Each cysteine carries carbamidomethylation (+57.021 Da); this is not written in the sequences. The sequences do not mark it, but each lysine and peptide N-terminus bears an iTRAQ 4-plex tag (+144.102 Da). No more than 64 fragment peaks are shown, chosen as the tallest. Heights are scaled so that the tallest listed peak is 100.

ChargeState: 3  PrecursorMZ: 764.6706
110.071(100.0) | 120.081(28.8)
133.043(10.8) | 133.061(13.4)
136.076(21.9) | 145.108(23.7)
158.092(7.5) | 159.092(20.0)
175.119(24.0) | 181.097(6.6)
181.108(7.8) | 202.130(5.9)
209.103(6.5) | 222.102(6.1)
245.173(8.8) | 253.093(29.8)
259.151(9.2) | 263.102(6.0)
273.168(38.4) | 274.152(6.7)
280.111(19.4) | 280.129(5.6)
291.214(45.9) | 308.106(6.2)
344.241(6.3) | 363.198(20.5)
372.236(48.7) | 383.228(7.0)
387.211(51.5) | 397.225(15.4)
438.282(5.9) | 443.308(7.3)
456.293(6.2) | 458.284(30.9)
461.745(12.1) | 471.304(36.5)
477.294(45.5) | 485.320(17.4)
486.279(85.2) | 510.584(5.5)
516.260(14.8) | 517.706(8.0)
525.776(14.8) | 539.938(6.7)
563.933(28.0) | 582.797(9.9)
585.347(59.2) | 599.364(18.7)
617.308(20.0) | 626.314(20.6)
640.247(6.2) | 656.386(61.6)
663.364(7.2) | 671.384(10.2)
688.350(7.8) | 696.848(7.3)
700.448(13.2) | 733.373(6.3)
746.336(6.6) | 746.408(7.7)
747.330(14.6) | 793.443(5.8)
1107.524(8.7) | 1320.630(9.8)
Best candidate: GANVVAHEQNSWHDYCFN
Match confidence: almost certain
Elemental formula: C97[13C]3H138N29[15N]O31S | Theoretical neutral mass: 2290.9936 Da | Matched intensity: 60% | Cleavages seen: 13 of 17 | Species: Mus musculus | Precursor neutral mass: 2290.990 Da
Ion assignments: 110.07 imm H; 486.28 b4; 656.39 b6; 585.35 b5; 387.21 b3; 273.17 b2; 458.28 a4; 253.09 internal-HD; 120.08 imm F; 145.11 whole tag; 136.08 imm Y; 626.31 b11++; 159.09 imm W; 617.31 b11-H2O++; 280.11 internal-CF-CO; 397.23 b7++; 525.78 b9++; 133.06 y1; 461.75 b8++; 133.04 imm C(cam); 582.80 b10++; 245.17 a2; 181.11 internal-AH-CO; 209.10 internal-AH; 308.11 internal-CF; 263.10 y2-NH3; 202.13 b1; 793.44 b7; 280.13 y2

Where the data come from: The biological source of the sample is Mus musculus. The enzyme used for digestion was trypsin. Instrument | Q Exactive.